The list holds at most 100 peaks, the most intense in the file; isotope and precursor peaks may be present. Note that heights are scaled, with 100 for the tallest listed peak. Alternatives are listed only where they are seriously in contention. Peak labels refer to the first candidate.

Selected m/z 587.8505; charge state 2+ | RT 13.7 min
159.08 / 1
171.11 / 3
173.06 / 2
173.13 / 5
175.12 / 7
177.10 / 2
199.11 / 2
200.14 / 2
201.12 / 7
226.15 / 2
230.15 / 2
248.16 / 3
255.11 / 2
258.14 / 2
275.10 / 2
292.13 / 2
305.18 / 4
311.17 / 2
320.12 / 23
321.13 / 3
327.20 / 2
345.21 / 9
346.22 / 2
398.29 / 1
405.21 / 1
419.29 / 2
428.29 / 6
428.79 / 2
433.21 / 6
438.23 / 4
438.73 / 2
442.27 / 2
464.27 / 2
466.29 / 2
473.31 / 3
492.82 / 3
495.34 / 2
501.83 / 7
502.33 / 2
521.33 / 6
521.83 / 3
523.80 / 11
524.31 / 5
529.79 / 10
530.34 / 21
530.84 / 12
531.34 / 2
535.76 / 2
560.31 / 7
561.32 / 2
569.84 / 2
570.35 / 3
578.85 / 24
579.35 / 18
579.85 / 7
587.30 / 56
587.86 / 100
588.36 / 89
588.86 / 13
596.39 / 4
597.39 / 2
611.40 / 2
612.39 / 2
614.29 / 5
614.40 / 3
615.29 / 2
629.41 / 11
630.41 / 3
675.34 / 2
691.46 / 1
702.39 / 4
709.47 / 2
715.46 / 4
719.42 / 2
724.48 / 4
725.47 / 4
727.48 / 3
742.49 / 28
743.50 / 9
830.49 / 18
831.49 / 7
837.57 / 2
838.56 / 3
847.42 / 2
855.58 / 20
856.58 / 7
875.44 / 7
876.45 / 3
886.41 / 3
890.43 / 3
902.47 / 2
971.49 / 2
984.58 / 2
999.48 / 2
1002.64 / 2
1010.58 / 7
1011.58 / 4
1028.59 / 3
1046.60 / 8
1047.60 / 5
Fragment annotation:
- 171.11: int(PT-CO)
- 173.06: b2
- 199.11: int(PT)
- 226.15: int(KP)
- 230.15: y2-H2O
- 248.16: y2
- 292.13: a3
- 320.12: b3
- 321.13: b3 13C
- 327.20: y3-H2O
- 345.21: y3
- 346.22: y3 13C
- 398.29: int(IRK)
- 405.21: a4
- 419.29: y7-H2O²⁺
- 428.29: y7²⁺
- 428.79: y7²⁺ 13C
- 433.21: b4
- 464.27: b8²⁺
- 473.31: y4
- 492.82: y8-H2O²⁺
- 495.34: int(IRKP)
- 501.83: y8²⁺
- 502.33: y8²⁺ 13C
- 521.33: y9-H2O²⁺
- 530.34: y9²⁺
- 530.84: y9²⁺ 13C
- 531.34: y9²⁺ 13C2
- 578.85: precursor-H2O²⁺
- 579.35: precursor-H2O²⁺ 13C
- 579.85: precursor-H2O²⁺ 13C2
- 611.40: y5-H2O
- 612.39: y5-NH3
- 629.41: y5
- 630.41: y5 13C
- 702.39: b6
- 724.48: y6-H2O
- 725.47: y6-NH3
- 742.49: y6
- 743.50: y6 13C
- 830.49: b7
- 831.49: b7 13C
- 837.57: y7-H2O
- 838.56: y7-NH3
- 855.58: y7
- 856.58: y7 13C
- 1002.64: y8
- 1010.58: b9-H2O
- 1028.59: b9
Possible peptides:
  DGFIIRKPTK, 99%
PTMs: none; Monoisotopic mass: 1173.6870 Da

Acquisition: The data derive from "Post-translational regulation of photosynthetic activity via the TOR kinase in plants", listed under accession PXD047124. The sample was obtained from Nicotiana benthamiana. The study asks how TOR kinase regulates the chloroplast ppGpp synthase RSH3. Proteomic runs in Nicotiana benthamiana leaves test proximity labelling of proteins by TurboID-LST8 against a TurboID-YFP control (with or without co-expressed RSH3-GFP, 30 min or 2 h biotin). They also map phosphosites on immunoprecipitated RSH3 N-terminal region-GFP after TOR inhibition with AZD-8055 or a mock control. The sample: material: leaf; treatment: vehicle (DMSO). Enzymatic digestion was performed using trypsin. For these measurements the instrument was Q Exactive and fragmentation was done by HCD.